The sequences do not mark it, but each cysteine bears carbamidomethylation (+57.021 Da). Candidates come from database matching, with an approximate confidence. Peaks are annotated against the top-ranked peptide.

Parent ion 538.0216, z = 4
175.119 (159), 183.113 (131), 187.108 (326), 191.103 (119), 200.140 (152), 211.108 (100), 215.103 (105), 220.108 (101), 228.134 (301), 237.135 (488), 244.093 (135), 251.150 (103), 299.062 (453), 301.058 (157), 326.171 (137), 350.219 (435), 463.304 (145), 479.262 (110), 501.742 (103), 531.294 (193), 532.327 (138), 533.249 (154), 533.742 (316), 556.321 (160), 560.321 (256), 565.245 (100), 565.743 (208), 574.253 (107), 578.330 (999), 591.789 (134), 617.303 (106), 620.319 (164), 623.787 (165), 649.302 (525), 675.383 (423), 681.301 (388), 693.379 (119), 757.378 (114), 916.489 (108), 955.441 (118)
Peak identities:
ion	m/z
y1	175.12
y5	620.32
y6	757.38
y9 2+	574.25
y10 2+	623.79
y11 2+	681.30
b2	237.14
b3	350.22
b4	463.30
b5	578.33
b6	675.38
y5-CH4SO	556.32
y6-CH4SO	693.38
y8-CH4SO	955.44
y9-H2O 2+	565.25
y9-NH3 2+	565.74
y10-CH4SO 2+	591.79
y11-CH4SO 2+	649.30
b5-H2O	560.32
int. DV-CO	187.11
int. VQ-CO	200.14
int. DV	215.10
int. VQ	228.13
int. QD	244.09
int. HL	251.15
int. IDP	326.17
int. HLID	479.26
Suggested sequence: VHLIDPLDVQDM[+15.9949]HNLM[+15.9949]AR (prob. 99%)
Elemental formula: C91H149N27O29S2
Calculated monoisotopic mass: 2148.0456 Da
Error: +5.4 ppm
Intensity explained: 75%
Bond coverage: 11 of 17
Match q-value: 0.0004
Source protein: UDP-N-acetylglucosamine 2-epimerase (non-hydrolyzing) (Cthe_2601, A3DIM2)
Residues: 262-279
Species: Acetivibrio thermocellus
Observed mass: 2148.057 Da
Order not fixed by the main ion series: V1-H2, Q10-M12, N14-A17

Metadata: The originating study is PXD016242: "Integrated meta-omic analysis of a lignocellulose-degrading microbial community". Experimental condition: organism: SEM1b microbial consortium (Ruminiclostridium thermocellum, Coprothermobacter proteolyticus, Methanothermobacter thermautotrophicus and others); material: cells from culture; medium: spruce cellulose medium; time: 38 h. The digestion used trypsin. Acquired on Q Exactive with HCD.